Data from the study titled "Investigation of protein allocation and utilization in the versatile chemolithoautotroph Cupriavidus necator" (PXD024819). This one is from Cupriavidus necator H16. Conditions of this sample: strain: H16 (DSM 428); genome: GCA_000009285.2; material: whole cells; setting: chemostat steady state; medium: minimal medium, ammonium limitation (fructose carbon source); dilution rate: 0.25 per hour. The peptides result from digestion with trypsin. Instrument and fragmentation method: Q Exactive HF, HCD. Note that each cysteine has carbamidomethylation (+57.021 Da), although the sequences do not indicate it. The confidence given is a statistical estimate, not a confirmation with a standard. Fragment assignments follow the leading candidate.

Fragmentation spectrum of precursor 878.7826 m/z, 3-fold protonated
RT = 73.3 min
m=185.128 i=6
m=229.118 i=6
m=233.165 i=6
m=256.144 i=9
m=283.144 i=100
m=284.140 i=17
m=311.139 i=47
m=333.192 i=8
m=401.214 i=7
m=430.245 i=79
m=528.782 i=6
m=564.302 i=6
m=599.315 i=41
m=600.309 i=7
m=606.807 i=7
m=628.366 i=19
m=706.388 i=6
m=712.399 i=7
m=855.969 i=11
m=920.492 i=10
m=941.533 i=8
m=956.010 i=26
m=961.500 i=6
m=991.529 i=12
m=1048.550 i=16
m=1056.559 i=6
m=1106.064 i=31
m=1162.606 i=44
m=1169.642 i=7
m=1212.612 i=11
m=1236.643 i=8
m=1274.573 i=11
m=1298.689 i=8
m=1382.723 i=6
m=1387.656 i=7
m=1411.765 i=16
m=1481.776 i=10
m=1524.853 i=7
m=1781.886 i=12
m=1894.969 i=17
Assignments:
333.192 → y2
430.245 → y3
941.533 → y8
1056.559 → y9
528.782 → y9(2+)
1169.642 → y10
1298.689 → y11
1411.765 → y12
706.388 → y12(2+)
1524.853 → y13
855.969 → y14(2+)
920.492 → y15(2+)
956.010 → y16(2+)
991.529 → y17(2+)
1048.550 → y18(2+)
1106.064 → y19(2+)
1162.606 → y20(2+)
311.139 → b2
283.144 → a2
229.118 → int. LD
256.144 → int. PW-CO
284.140 → int. PW
Candidate peptides:
1. YFLDNAAEWILELDRGQGIPWK | confident
Mods: none | Share of listed intensity explained: 71% | Bond coverage: 15 of 21 | Source protein: Energy-dependent translational throttle protein EttA (ettA, Q0K6E2) | Species: Cupriavidus necator | Neutral mass: 2633.326 Da | Order taken from the database: Y1-F2, R15-I19, W21-K22